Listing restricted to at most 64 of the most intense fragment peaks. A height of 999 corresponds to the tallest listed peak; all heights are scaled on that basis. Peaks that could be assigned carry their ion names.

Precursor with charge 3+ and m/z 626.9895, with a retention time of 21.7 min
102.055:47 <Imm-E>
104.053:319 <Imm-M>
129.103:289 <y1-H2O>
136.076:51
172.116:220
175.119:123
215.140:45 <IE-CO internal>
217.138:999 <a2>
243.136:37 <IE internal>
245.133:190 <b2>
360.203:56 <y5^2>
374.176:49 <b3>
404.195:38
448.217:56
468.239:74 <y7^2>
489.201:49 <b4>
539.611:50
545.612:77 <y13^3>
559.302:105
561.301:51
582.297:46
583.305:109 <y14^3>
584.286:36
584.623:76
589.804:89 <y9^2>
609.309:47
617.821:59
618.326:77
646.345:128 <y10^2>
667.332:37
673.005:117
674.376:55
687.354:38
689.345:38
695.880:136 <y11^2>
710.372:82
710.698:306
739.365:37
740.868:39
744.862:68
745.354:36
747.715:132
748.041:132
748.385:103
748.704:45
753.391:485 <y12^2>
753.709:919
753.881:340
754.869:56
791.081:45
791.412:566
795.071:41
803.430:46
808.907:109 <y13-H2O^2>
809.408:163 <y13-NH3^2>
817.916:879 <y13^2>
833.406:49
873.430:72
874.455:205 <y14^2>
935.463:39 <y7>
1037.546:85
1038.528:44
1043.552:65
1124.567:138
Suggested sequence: MIEDVLKDSEERMRK
How sure: near certain, 99%
Chemical formula: C77H135N23O27S2; Calculated monoisotopic mass: 1877.9339 Da; Precursor error: +6.8 ppm; Explained intensity: 49%; Bond coverage: 8 of 14; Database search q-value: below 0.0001; Source protein: Ribosome-recycling factor (frr, A0A8S0WHA8); Location: 1-15; Species: Acididesulfobacillus acetoxydans; Observed mass: 1877.947 Da; Stretches of unproven order: K7-D8, S9-E10, E11-K15
Likely co-fragmented peptide: KSSFELLSEGR, 2+, precursor 626.83. Ions: y1 175.119, y4 448.217, y5 561.301, y7 803.430, y10 1124.567

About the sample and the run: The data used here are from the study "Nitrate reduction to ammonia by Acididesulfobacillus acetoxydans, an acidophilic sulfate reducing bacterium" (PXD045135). The sample originates from Acididesulfobacillus acetoxydans. The sample: strain: DSM 29876; material: cells; medium: anoxic basal medium with glycerol and yeast extract; time: mid-exponential phase; treatment: sulfate as electron acceptor (20 mM sulfate). Enzymatic digestion was performed using trypsin. Peptides were fragmented with HCD and the spectra were recorded on Orbitrap Exploris 480.